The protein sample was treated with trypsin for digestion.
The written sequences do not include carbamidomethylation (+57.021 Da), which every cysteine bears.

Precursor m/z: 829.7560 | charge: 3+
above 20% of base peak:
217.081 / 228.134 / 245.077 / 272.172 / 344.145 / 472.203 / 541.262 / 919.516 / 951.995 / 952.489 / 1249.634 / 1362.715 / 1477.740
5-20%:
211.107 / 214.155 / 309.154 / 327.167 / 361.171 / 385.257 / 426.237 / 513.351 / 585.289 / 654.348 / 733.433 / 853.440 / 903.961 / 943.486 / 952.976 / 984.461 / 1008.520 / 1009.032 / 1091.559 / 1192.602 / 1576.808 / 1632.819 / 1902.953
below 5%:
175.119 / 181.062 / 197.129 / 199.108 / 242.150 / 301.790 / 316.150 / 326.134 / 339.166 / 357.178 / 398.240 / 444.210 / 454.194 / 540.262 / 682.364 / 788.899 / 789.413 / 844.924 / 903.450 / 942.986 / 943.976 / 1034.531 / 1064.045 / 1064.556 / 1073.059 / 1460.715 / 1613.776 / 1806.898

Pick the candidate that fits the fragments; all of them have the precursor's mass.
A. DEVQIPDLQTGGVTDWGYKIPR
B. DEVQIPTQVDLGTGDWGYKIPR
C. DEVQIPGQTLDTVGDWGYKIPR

Option B.

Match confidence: very strong, 99%
Annotation:
- y1 +R, 175.119
- y2 +P, 272.172
- y3 +I, 385.257
- y4 +K, 513.351
- y6 +GY, 733.433
- y7 +W, 919.516
- y8 +D, 1034.531
- y9 +G, 1091.559
- y10 +T, 1192.602
- y11 +G, 1249.634
- y12 +L, 1362.715
- y13 +D, 1477.740
- y14 +V, 1576.808
- y14(2+), 788.899
- y16(2+) +TQ, 903.450
- y17 +P, 1902.953
- y17(2+), 951.995
- y18(2+) +I, 1008.520
- b2 +DE, 245.077
- b3 +V, 344.145
- b4 +Q, 472.203
- b5 +I, 585.289
- y13-NH3, 1460.715
- y17-H2O(2+), 942.986
- y17-NH3(2+), 943.486
- y19-NH3(2+), 1064.045
- b3-H2O, 326.134
- b4-H2O, 454.194
- a2, 217.081
- a3, 316.150
- a4, 444.210
- int PT, 199.108
- int QI-CO, 214.155
- int VQ, 228.134
- int QI, 242.150
- int PTQ-H2O, 309.154
- int PTQ, 327.167
- int EVQ-H2O, 339.166
- int EVQ, 357.178
- int PTQV, 426.237
- int PTQVD, 541.262
- int PTQVDL, 654.348